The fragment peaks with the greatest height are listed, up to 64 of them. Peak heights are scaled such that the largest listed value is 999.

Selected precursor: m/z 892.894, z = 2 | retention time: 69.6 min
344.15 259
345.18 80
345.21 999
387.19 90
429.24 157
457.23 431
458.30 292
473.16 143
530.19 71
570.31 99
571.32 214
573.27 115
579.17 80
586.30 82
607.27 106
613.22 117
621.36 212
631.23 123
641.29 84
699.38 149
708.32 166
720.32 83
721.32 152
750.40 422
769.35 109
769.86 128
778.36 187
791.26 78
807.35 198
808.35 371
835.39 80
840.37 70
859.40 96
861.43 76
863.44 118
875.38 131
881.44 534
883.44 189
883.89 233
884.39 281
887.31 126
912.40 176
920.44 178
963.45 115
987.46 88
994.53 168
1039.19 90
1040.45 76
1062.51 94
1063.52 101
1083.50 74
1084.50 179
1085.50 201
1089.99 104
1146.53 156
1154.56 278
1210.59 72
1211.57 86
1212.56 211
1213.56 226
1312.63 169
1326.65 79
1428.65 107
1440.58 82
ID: DNQDGTC(cam)IMEYLPTK (confidence 99%)
Modified residues: carbamidomethylation on C7
Chemical formula: C74H117N19O28S2
Calculated monoisotopic mass: 1783.7757 Da
Matched intensity: 46%
Cleavages seen: 11 of 14
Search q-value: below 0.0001
Precursor neutral mass: 1783.773 Da
Stretches of unproven order: Q3-D4, P13-K15
Annotation:
344.15 259 ?
345.18 80 ?
345.21 999 y3
387.19 90 ?
429.24 157 ?
457.23 431 ?
458.30 292 y4
473.16 143 b4
530.19 71 b5
570.31 99 ?
571.32 214 ?
573.27 115 ?
579.17 80 ?
586.30 82 ?
607.27 106 ?
613.22 117 b6-18
621.36 212 y5
631.23 123 b6
641.29 84 ?
699.38 149 ?
708.32 166 ?
720.32 83 ?
721.32 152 ?
750.40 422 y6
769.35 109 y13-18^2+
769.86 128 y13-18^2+ 13C
778.36 187 y13^2+
791.26 78 b7
807.35 198 ?
808.35 371 ?
835.39 80 y14^2+
840.37 70 ?
859.40 96 ?
861.43 76 ?
863.44 118 y7-18
875.38 131 ?
881.44 534 y7
883.44 189 ?
883.89 233 precursor-18^2+
884.39 281 precursor-17^2+
887.31 126 b8-17
912.40 176 ?
920.44 178 ?
963.45 115 ?
987.46 88 ?
994.53 168 y8
1039.19 90 ?
1040.45 76 ?
1062.51 94 ?
1063.52 101 ?
1083.50 74 ?
1084.50 179 ?
1085.50 201 ?
1089.99 104 ?
1146.53 156 ?
1154.56 278 y9
1210.59 72 ?
1211.57 86 ?
1212.56 211 ?
1213.56 226 ?
1312.63 169 y11
1326.65 79 ?
1428.65 107 ?
1440.58 82 b12

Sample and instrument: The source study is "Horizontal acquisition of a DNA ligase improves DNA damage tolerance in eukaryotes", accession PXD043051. The biological material was derived from Adineta vaga. The protease here was trypsin. The instrument in this experiment was timsTOF Pro.